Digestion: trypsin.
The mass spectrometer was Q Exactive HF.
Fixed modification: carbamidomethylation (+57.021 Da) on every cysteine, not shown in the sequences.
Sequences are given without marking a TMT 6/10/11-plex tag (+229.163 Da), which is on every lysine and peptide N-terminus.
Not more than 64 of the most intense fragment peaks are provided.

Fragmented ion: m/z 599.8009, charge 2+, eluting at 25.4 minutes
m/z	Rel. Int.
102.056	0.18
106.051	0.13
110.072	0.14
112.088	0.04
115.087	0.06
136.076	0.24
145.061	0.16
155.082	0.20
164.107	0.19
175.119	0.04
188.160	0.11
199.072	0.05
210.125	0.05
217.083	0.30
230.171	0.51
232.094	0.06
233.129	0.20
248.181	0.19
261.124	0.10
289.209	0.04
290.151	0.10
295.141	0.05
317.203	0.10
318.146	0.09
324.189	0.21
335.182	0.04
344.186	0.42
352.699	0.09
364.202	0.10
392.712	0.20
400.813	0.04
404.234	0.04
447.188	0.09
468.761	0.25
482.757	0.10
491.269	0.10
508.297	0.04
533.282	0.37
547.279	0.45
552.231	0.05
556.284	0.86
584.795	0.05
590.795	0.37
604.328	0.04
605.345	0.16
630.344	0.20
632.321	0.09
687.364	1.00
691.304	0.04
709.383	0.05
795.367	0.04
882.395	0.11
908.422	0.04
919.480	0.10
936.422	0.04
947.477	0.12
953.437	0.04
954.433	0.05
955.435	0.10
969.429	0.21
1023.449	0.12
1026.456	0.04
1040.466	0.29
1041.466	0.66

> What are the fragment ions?
  687.36 b5-17
  230.17 intact tag
  547.28 b8^2
  344.19 b5-17^2
  590.80 p-18^2
  217.08 y2-18
  136.08 Y immonium
  324.19 b4^2
  233.13 int. PY-28
  630.34 b4-17
  392.71 b6-17^2
  155.08 int. GP
  102.06 E immonium
  106.05 y1
  947.48 b7-17
  882.40 y8
  261.12 int. PY
  491.27 b3
  317.20 b1
  482.76 b7^2
  318.15 int. GPY
  447.19 int. GPYE
  352.70 b5^2
  552.23 y5
  112.09 R-17 immonium
  691.30 y6-17
  289.21 a1
  795.37 y7
  404.23 b2

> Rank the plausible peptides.
1) SSSRGPYES (99%)

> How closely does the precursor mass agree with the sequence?
The computed m/z is 599.7987; the error is therefore +3.6 ppm.

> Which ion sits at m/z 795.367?
The ion at m/z 795.367 is y7, corresponding to the last 7 residues (SRGPYES), charge 1+.

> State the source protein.
Hornerin (HRNR, Q86YZ3, Homo sapiens), residues 568 to 576.

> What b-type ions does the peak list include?
b1, b2, b3, b4, b5, b7 and b8.